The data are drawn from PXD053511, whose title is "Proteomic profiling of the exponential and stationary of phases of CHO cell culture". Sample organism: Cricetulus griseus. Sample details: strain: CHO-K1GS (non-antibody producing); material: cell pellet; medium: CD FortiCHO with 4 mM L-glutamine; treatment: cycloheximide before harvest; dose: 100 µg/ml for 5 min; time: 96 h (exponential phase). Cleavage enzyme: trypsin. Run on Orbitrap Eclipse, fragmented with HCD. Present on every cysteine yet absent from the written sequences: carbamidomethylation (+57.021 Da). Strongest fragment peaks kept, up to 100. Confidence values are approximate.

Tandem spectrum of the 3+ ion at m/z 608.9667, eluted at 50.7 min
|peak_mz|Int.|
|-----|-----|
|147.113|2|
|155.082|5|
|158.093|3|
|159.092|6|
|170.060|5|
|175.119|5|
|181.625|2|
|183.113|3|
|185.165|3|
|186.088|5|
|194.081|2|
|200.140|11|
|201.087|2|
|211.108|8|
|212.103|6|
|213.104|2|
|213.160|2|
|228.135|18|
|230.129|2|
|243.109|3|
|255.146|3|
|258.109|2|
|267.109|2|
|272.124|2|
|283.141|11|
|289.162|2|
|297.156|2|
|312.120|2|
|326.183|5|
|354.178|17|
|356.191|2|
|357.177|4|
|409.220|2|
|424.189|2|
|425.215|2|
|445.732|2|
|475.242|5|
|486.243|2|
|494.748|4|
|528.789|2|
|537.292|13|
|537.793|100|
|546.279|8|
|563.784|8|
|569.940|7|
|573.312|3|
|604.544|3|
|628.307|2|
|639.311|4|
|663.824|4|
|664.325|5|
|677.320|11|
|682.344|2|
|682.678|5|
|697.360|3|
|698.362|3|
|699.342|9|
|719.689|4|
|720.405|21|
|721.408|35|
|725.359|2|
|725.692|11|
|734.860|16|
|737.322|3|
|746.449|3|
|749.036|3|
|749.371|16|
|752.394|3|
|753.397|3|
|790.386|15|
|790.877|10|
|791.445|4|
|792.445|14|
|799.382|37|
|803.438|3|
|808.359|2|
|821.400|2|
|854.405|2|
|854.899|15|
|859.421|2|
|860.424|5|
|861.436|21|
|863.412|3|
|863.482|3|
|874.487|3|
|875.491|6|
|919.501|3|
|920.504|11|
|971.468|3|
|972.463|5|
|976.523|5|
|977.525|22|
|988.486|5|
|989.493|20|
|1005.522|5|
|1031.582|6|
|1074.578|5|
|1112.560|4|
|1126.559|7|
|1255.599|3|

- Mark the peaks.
  y1 +R 175.119 | y2 +N 289.162 | y3 +W 475.242 | y4 +A 546.279 | y5 +M 677.320 | y7 +AL 861.436 | y8 +Q 989.493 | y9 +H 1126.559 | y9^2 563.784 | y10 +E 1255.599 | y10^2 628.307 | y11^2 +A 663.824 | y13^2 +AA 734.860 | y14^2 +E 799.382 | y15^2 +Q 863.412 | b2 +VQ 228.135 | b3 +E 357.177 | y1-NH3 158.093 | y15-H2O^2 854.405 | y15-NH3^2 854.899 | b2-NH3 211.108 | a2 200.140 | internal-EAA 272.124 | immonium W 159.092 | y11^2 iso1 664.325

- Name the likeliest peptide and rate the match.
    VQEAAAEHQALMAWNR | 99%
Apparently also in the isolation window: AAPGGAAPTIFSR (2+), giving b4 297.156 | b5 354.178 | y3 409.220 | b6 425.215 | y6 720.405 | y7 791.445 | y9 919.501 | y10 976.523